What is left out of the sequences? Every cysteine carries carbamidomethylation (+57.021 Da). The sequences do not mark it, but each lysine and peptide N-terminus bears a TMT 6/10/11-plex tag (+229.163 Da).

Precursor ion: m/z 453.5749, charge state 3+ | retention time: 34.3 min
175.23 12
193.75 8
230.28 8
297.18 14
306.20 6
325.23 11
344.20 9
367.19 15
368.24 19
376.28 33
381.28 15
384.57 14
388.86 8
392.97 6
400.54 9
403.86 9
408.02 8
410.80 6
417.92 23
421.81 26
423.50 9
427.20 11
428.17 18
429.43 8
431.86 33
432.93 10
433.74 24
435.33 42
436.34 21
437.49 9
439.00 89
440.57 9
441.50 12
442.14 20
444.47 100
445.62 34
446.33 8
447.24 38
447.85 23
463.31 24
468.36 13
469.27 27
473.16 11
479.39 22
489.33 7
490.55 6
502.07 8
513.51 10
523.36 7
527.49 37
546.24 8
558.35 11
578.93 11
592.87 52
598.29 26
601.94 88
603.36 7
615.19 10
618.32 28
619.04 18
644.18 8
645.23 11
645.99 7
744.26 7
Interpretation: RVFEEYMR
Est. probability: 0.99
PTMs: only the fixed ones | Chemical formula: C58[13C]4H96N15[15N]O16S | Monoisotopic mass: 1357.7015 Da | Mass error: +1.0 ppm | Intensity explained: 18% | Cleavages seen: 5 of 7 | Taxon: Homo sapiens | Stretches of unproven order: V2-E4
Peak labels:
m/z 175.23: y1
m/z 193.75: b1++
m/z 306.20: y2
m/z 381.28: b4++
m/z 447.85: parent-H2O+++
m/z 468.36: b2-NH3
m/z 469.27: y3
m/z 527.49: b6++
m/z 592.87: b7++
m/z 598.29: y4

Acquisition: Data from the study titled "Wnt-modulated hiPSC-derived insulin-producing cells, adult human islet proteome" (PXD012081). In terms of species, the sample is from Homo sapiens. Sample details: run type: fraction series; material: hiPSC-derived pancreatic endocrine cells and adult pancreatic islets (mixed in TMT pool); extract: basic pH reversed-phase peptide fraction. Digestion: trypsin. The fragmentation method was CID, and the measurements were made on Orbitrap Fusion. Low-resolution MS/MS; allow 0.5 m/z on fragment masses.